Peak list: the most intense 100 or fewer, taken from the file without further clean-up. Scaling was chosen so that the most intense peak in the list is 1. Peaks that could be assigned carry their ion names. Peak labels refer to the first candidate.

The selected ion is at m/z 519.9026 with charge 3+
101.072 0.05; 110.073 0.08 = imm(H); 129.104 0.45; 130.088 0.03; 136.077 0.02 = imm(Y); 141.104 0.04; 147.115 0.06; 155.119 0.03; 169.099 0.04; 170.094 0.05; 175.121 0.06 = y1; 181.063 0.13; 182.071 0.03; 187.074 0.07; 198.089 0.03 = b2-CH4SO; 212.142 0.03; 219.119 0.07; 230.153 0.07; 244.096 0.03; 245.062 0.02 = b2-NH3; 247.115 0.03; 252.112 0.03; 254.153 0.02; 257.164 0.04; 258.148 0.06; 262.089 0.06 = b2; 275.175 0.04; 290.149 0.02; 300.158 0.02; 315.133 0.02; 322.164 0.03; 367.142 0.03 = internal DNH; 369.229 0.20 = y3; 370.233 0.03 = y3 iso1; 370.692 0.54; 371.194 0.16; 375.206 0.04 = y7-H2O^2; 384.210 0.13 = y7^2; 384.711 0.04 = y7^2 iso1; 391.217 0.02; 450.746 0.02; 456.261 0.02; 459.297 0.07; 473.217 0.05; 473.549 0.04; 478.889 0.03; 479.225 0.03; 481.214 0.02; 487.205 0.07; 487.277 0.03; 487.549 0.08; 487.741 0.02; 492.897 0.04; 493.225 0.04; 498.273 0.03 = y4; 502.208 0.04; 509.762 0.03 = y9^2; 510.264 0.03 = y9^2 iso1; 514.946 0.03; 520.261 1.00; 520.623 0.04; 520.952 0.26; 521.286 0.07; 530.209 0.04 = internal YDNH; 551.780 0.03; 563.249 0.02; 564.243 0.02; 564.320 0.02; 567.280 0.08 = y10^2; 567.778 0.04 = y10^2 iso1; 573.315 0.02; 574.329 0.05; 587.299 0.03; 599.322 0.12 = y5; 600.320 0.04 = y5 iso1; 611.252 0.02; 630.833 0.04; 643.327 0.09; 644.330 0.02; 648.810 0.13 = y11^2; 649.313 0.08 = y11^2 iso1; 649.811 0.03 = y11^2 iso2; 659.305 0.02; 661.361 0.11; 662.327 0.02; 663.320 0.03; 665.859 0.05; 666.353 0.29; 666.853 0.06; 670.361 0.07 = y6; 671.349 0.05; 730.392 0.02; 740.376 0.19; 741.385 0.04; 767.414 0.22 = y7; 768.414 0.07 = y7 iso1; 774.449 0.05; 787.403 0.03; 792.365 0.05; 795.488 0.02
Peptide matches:
1) NM(+15.99)YDNHPATEPPR (confidence 99%)
Modifications: oxidation on M2 | Calculated monoisotopic mass: 1556.6678 Da | Precursor error: +11.7 ppm | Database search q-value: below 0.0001 | Neutral mass: 1556.686 Da

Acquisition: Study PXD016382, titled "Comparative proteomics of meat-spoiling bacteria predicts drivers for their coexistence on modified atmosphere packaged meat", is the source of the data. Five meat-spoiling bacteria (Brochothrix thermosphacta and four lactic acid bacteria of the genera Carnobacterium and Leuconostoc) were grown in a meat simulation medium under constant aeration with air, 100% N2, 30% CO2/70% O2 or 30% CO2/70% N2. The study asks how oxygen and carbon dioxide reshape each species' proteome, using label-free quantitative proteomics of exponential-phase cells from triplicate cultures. Sample details: material: bacterial cells; medium: meat simulation medium; time: exponential growth phase. Enzyme: trypsin. The instrument was Q Exactive HF-X, and the fragmentation method was HCD.